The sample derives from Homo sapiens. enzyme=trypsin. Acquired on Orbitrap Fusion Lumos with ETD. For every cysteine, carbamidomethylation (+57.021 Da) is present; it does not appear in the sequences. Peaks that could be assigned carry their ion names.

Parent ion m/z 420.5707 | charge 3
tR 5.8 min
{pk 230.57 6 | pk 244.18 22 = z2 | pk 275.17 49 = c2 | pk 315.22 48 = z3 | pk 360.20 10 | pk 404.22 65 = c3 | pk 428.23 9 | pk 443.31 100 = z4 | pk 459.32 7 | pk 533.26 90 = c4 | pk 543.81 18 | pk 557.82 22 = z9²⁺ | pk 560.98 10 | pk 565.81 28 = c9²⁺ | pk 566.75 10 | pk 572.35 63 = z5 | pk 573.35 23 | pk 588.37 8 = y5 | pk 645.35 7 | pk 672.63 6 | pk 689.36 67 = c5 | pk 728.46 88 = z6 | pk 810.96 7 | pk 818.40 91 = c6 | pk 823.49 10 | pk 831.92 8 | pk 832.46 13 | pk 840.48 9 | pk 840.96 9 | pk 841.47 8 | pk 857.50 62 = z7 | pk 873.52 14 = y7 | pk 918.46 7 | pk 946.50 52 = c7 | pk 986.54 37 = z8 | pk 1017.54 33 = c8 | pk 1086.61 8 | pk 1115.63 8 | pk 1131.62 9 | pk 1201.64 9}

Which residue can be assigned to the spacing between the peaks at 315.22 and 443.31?
Observed 128.09, residue mass 128.09, matched to lysine (K).

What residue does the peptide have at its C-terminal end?
That is lysine (K).

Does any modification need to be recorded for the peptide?
No, nothing to report.

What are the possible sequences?
EKEEREKALK (99%)